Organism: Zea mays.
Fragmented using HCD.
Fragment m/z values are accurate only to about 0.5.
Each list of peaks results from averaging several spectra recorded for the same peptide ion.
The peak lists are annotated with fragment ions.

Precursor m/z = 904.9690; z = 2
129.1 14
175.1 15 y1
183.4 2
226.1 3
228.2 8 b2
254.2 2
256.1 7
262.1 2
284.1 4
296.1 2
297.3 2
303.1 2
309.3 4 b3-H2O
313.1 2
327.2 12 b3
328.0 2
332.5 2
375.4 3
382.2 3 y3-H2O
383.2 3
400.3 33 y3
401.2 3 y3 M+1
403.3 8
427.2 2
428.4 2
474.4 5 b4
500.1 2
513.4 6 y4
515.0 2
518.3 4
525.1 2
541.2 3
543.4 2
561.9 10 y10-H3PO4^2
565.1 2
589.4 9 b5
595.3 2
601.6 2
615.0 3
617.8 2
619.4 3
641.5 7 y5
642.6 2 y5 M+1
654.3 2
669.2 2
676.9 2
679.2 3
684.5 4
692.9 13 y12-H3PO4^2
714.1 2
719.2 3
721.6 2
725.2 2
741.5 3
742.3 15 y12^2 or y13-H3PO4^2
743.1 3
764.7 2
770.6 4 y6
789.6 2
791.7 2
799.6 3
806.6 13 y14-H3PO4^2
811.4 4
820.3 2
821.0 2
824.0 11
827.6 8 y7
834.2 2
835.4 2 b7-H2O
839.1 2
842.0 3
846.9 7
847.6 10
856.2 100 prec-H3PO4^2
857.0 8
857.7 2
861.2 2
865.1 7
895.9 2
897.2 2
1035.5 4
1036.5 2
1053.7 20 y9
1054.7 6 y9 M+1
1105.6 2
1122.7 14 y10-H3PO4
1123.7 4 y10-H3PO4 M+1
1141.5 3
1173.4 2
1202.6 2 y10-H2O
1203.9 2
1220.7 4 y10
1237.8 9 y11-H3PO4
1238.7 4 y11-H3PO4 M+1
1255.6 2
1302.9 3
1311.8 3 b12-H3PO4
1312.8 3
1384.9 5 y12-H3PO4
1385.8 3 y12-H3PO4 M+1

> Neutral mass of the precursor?
The neutral mass is 1807.923 Da, from (m/z − 1.00728) × 2.

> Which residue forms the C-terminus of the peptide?
Arginine, i.e. R.

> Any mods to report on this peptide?
Yes (phosphorylation on S6).

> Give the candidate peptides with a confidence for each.
1. VKVFDS[Phospho]PEGEKIPKR (0.99)

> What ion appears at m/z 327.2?
m/z 327.2 = b3; the first 3 residues (VKV), charge 1+.

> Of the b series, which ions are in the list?
b2, b3, b4 and b5.